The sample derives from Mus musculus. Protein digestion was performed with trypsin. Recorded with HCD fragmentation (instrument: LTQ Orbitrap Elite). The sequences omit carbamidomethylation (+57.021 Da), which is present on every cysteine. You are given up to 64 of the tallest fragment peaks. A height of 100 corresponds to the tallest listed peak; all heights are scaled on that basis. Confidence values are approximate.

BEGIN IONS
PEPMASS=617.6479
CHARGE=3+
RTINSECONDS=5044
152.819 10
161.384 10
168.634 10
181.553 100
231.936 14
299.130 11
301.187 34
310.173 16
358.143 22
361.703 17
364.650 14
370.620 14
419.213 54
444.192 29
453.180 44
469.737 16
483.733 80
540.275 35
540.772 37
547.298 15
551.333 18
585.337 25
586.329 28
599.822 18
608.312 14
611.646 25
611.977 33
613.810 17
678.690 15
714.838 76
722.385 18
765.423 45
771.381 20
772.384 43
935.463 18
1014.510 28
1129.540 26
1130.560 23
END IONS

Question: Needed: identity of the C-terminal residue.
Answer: The residue is lysine (K).

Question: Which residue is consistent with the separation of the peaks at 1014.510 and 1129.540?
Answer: Peak-to-peak difference 115.030; matches aspartate (D), residue mass 115.027.

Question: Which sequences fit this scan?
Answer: {"RDLISHDELFSDIYK": "very strong, 99%"}

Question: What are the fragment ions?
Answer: y2+ (310.173); b6++ (361.703); b7++ (419.213); b8++ (483.733); b9++ (540.275); b9++ isotope (540.772); b5+ (585.337); precursor-H2O+++ (611.646); precursor-H2O+++ isotope (611.977); b10++ (613.810); b12++ (714.838); b6+ (722.385); b13++ (771.381); y6+ (772.384); y8+ (1014.510); y9+ (1129.540)